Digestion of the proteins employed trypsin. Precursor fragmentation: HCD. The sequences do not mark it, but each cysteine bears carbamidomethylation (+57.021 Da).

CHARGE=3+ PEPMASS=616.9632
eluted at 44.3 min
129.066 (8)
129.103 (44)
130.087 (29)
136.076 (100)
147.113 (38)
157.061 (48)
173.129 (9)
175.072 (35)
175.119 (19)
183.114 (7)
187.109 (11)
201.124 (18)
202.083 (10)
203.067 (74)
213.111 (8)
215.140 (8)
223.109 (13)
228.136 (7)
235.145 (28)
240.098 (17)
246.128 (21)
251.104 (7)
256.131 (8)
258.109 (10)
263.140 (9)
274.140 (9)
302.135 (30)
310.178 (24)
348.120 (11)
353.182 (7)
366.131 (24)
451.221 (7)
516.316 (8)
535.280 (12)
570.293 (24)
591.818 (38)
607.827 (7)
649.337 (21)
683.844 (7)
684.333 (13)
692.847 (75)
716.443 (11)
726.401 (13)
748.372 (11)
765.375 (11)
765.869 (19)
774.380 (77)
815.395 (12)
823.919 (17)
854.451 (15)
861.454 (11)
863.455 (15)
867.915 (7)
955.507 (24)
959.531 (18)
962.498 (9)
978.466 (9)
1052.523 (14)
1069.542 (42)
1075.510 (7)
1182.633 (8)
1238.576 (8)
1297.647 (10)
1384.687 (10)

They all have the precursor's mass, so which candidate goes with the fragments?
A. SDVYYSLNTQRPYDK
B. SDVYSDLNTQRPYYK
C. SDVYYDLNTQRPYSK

B fits best. b and y ions with a match: 7 for A, 18 for B and 7 for C.

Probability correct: 99%
Ion assignments:
y(1)-H2O	129.10
y(1)-NH3	130.09
imm. Y	136.08
y(1)	147.11
a(2)	175.07
b(2)	203.07
internal YS-CO	223.11
internal LN	228.14
internal VY-CO	235.15
internal YS	251.10
internal VY	263.14
a(3)	274.14
b(3)	302.14
y(2)	310.18
internal YSD-H2O	348.12
internal YSD	366.13
y(8) 2+	535.28
y(4)	570.29
y(9) 2+	591.82
y(10) 2+	649.34
y(11)-H2O 2+	683.84
y(11)-NH3 2+	684.33
y(11) 2+	692.85
y(5)	726.40
y(12)-H2O 2+	765.38
y(12)-NH3 2+	765.87
y(12) 2+	774.38
y(13)-NH3 2+	815.40
y(13) 2+	823.92
y(6)	854.45
y(7)	955.51
y(8)-NH3	1052.52
y(8)	1069.54
y(9)	1182.63
y(10)	1297.65
y(11)	1384.69